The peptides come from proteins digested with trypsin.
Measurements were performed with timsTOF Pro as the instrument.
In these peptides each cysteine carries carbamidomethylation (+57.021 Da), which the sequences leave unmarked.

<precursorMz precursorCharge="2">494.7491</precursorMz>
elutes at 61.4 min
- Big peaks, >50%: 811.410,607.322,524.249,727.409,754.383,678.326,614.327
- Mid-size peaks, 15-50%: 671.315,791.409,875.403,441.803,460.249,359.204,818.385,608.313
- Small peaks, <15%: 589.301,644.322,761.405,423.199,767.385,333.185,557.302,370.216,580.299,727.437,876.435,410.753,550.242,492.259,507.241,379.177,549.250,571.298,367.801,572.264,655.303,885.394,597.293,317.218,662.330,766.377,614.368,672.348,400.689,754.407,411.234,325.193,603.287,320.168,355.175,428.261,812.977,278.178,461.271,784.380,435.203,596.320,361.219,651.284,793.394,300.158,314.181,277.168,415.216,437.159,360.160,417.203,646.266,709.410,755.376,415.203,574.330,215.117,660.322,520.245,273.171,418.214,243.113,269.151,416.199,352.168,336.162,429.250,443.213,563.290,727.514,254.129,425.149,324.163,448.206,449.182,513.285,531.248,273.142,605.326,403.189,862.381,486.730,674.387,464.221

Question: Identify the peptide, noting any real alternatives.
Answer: LGFFTM[Oxidation]TR
Assignment confidence: 99%
Runners-up: -

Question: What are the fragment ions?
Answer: {"y3": 423.199, "y4": 524.249, "y5": 671.315, "y5 2+": 336.162, "y6": 818.385, "y7": 875.403, "y3-CH4SO": 359.204, "y4-CH4SO": 460.249, "y5-CH4SO": 607.322, "y6-CH4SO": 754.383, "y6-H2O 2+": 400.689, "y7-CH4SO": 811.410}

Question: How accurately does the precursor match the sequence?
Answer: We calculate m/z 494.7497, so the error is -1.2 ppm.